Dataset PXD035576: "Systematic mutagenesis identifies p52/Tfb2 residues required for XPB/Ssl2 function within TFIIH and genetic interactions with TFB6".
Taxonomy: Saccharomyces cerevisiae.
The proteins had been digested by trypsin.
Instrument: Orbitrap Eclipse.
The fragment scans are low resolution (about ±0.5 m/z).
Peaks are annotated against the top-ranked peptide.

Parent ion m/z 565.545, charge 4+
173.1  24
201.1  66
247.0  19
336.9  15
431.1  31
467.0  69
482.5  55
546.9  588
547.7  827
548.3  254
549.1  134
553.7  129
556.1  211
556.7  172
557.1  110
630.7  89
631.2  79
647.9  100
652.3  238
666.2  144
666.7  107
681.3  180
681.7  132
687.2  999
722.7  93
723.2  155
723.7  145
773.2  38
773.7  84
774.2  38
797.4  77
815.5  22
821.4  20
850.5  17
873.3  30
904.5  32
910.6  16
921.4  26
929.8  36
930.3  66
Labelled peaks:
| m/z | ion |
|---|---|
| 630.7 | y9++ |
| 666.2 | y10++ +A |
| 723.2 | y11++ +I |
| 482.5 | y11+++ |
| 773.7 | y12++ +T |
| 553.7 | y13+++ +L |
| 873.3 | y14++ +S |
| 930.3 | y15++ +L |
| 687.2 | y17+++ +SL |
| 201.1 | b2+ +TV |
| 815.5 | b8+ |
| 547.7 | y13-H2O+++ |
| 797.4 | b8-H2O+ |
| 173.1 | a2+ |
Peptide matches:
* TVSLLSLTIAYQMHYPEHR	high, 99%
PTMs: none
Chemical formula: C102H159N27O29S
Protein's organism: Saccharomyces cerevisiae
Observed mass: 2258.151 Da